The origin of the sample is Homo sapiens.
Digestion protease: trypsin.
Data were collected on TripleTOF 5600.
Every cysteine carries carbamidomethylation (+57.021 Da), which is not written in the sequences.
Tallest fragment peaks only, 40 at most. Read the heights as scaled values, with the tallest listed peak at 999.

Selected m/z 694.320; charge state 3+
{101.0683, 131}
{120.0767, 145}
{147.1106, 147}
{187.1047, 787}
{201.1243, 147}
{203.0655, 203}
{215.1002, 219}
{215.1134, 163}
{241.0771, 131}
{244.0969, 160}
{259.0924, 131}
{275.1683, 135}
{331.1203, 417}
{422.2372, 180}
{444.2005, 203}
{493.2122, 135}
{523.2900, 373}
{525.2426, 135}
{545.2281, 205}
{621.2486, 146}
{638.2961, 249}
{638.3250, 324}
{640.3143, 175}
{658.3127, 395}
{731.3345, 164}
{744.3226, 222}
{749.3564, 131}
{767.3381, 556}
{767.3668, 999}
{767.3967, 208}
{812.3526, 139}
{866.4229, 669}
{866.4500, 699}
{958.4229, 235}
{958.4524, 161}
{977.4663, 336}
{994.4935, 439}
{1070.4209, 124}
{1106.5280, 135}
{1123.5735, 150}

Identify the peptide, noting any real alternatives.
DVSDQIGNEEQVEDTFQK - very strong, 99%

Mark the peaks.
147.1106 y1, 187.1047 a2, 203.0655 int(SD), 215.1002 b2, 244.0969 int(DQ), 259.0924 int(EE), 275.1683 y2, 422.2372 y3, 523.2900 y4, 545.2281 b5, 638.3250 y5, 658.3127 b6, 749.3564 y6-H2O, 767.3668 y6, 812.3526 b8-NH3, 866.4229 y7, 958.4229 b9, 977.4663 y8-NH3, 994.4935 y8, 1070.4209 b10-NH3, 1106.5280 y9-NH3

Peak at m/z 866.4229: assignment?
m/z 866.4229: y7, the last 7 residues (VEDTFQK), charge 1+.

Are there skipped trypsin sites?
There are none.

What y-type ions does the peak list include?
y1, y2, y3, y4, y5, y6, y7 and y8.

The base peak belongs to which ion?
m/z 767.3668 represents y6, namely the last 6 residues (EDTFQK), charge 1+.